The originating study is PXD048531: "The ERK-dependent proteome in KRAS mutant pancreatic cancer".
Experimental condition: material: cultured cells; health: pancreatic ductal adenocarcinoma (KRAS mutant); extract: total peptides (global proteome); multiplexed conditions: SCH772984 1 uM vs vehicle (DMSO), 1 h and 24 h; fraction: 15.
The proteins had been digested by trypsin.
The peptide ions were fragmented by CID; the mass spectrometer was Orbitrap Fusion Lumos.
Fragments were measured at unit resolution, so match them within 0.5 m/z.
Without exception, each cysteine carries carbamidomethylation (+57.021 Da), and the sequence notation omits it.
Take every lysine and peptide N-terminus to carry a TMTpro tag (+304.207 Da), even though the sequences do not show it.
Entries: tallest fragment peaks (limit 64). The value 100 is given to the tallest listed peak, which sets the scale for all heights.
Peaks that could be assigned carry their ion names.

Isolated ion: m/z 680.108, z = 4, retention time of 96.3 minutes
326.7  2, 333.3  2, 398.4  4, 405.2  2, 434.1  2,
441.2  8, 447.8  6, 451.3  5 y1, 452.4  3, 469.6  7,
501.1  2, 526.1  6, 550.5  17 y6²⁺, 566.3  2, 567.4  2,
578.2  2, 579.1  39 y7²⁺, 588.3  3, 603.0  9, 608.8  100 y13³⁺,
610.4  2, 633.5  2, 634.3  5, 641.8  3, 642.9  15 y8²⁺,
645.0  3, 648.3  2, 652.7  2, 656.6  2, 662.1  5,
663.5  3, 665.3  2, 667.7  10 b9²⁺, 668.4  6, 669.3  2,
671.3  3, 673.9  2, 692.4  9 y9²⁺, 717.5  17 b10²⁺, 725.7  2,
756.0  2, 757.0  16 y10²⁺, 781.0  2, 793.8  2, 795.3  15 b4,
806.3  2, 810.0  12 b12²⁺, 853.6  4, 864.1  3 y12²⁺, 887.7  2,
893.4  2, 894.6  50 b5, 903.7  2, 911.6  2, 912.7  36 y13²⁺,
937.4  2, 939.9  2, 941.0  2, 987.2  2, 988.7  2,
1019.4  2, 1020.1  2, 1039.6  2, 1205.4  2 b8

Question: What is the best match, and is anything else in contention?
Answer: M[+15.9949]DIDVPDVEVQGPDWHLK, probability 99%

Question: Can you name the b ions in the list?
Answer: b4, b5, b8, b9, b10 and b12.

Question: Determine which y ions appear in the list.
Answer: y1, y6, y7, y8, y9, y10, y12 and y13.

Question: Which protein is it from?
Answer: Neuroblast differentiation-associated protein AHNAK (AHNAK, Q09666), residues 859 to 876.